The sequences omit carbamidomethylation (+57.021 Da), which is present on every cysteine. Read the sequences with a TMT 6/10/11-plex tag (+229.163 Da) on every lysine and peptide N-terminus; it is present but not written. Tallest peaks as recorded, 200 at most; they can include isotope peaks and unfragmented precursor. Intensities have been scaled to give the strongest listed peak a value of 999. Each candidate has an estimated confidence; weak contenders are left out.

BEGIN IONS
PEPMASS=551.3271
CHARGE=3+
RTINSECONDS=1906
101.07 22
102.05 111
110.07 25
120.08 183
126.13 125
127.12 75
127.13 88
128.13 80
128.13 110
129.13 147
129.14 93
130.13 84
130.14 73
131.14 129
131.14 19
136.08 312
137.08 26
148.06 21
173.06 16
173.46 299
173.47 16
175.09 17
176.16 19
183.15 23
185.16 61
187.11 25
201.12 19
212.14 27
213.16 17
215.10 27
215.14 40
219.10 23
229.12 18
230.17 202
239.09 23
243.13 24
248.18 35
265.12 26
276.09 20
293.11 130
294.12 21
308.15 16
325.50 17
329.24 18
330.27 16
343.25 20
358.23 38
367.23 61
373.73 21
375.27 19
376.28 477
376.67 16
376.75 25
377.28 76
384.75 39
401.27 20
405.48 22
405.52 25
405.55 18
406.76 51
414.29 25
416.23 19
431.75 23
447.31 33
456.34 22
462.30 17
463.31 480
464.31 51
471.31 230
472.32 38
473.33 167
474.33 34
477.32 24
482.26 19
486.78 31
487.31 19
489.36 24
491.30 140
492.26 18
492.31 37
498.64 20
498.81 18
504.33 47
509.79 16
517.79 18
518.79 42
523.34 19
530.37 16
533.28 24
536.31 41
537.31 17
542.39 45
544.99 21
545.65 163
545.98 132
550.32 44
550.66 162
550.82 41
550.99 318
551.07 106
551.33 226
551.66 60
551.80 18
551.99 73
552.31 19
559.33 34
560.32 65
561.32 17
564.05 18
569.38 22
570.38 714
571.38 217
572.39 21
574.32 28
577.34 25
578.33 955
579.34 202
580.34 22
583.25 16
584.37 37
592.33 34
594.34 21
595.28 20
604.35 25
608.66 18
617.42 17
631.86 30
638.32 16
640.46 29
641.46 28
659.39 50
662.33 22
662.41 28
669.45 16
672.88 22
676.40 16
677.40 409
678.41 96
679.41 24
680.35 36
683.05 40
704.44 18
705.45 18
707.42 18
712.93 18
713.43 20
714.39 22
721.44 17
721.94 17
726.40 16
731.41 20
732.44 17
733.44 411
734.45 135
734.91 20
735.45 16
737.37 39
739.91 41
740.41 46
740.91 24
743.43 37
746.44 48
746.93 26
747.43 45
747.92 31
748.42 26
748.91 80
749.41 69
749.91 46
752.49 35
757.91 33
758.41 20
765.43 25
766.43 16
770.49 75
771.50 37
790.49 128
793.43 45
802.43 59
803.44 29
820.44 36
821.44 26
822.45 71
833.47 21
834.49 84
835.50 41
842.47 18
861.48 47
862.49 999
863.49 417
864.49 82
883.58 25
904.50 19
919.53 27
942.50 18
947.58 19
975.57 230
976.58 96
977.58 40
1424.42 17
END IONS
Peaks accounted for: 376.28 y1 | 463.31 y2 | 578.33 y3 | 677.40 y4 | 790.49 y5 | 919.53 y6 | 358.23 b2 | 471.31 b3 | 570.38 b4 | 733.44 b5 | 862.49 b6 | 975.57 b7 | 560.32 y3-H2O | 659.39 y4-H2O | 533.28 y7-NH3²⁺ | 542.39 a4 | 705.45 a5 | 834.49 a6 | 947.58 a7 | 545.65 parent-NH3³⁺ | 551.33 parent³⁺ | 185.16 LV-CO internal | 187.11 VD-CO internal | 213.16 LV internal | 215.10 VD internal | 215.14 EL-CO internal | 243.13 EL internal | 265.12 YE-CO internal | 293.11 YE internal | 102.05 imm(E) | 136.08 imm(Y) | 230.17 tag ion | 126.13 tag reporter | 127.12 tag reporter | 127.13 tag reporter | 128.13 tag reporter | 128.13 tag reporter | 129.13 tag reporter | 129.14 tag reporter | 130.13 tag reporter | 130.14 tag reporter | 131.14 tag reporter | 131.14 tag reporter | 137.08 imm(Y) M+1 | 294.12 YE internal M+1 | 377.28 y1 M+1 | 464.31 y2 M+1 | 472.32 b3 M+1 | 545.98 parent-NH3³⁺ M+1 | 551.66 parent³⁺ M+1 | 561.32 y3-H2O M+1 | 571.38 b4 M+1 | 572.39 b4 M+2 | 579.34 y3 M+1 | 580.34 y3 M+2 | 678.41 y4 M+1 | 679.41 y4 M+2 | 734.45 b5 M+1 | 835.50 a6 M+1 | 863.49 b6 M+1 | 864.49 b6 M+2 | 976.58 b7 M+1 | 977.58 b7 M+2
Peptide call: GALVYELVDSK
Confidence in the match: 99%
Other possibilities: -
PTMs: only the fixed ones | Precursor mass error: -0.2 ppm | Explained intensity: 66% | Cleavages seen: 9 of 10 | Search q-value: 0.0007 | Protein: N-acetylated-alpha-linked acidic dipeptidase 2 (NAALAD2, Q9Y3Q0) | Precursor neutral mass: 1650.959 Da | Residues whose order the peaks leave open: G1-A2

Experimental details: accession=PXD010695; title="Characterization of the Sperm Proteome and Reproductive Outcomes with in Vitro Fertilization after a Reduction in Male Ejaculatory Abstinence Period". The sample was taken from Homo sapiens. Sample conditions: material: sperm from semen; clinical group: normal. The peptides come from proteins digested with trypsin. Mass spectrometer Orbitrap Fusion, fragmentation HCD.